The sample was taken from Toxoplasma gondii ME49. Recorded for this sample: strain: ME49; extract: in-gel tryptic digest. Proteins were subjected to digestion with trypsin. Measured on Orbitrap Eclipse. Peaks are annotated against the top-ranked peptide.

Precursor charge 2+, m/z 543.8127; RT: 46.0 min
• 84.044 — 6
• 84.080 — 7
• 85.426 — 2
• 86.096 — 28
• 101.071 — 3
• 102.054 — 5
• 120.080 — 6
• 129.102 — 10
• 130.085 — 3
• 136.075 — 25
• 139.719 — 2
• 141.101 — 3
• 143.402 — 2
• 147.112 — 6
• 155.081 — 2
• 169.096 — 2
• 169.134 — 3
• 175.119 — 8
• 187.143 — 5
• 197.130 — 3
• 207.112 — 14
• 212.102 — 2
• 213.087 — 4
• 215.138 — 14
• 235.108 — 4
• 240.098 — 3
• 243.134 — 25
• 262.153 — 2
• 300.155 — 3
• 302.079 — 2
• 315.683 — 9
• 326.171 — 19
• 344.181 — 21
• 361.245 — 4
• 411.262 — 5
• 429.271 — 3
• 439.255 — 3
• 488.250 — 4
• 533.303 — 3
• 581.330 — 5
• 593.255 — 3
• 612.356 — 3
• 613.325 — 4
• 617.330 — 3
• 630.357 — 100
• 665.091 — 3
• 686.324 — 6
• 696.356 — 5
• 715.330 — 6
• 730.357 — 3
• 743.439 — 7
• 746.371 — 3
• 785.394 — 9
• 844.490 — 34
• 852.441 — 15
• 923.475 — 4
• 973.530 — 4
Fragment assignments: 175.119 [y1] | 533.303 [y5] | 630.357 [y6] | 315.683 [y6++] | 743.439 [y7] | 844.490 [y8] | 973.530 [y9] | 243.134 [b2] | 344.181 [b3] | 613.325 [y6-NH3] | 326.171 [b3-H2O] | 439.255 [b4-H2O] | 215.138 [a2] | 141.101 [int. PA-CO] | 169.096 [int. PA] | 84.044 [immonium E-H2O] | 86.096 [immonium L/I] | 102.054 [immonium E]
Proposed peptide: LETIPASSLR (confident)
Mods: none
Formula: C47H83N13O16
Calculated monoisotopic mass: 1085.6081 Da
Precursor mass error: +2.5 ppm
Intensity explained: 60%
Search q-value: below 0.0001
Protein match: Transmembrane protein (TGME49_297330, S8GJW0)
Probably co-isolated: YAGVDGYTIK, charge 2, m/z 543.78; its peaks: 147.112 [y1] | 235.108 [b2] | 361.245 [y3] | 581.330 [y5] | 696.356 [y6] | 852.441 [y8] | 923.475 [y9]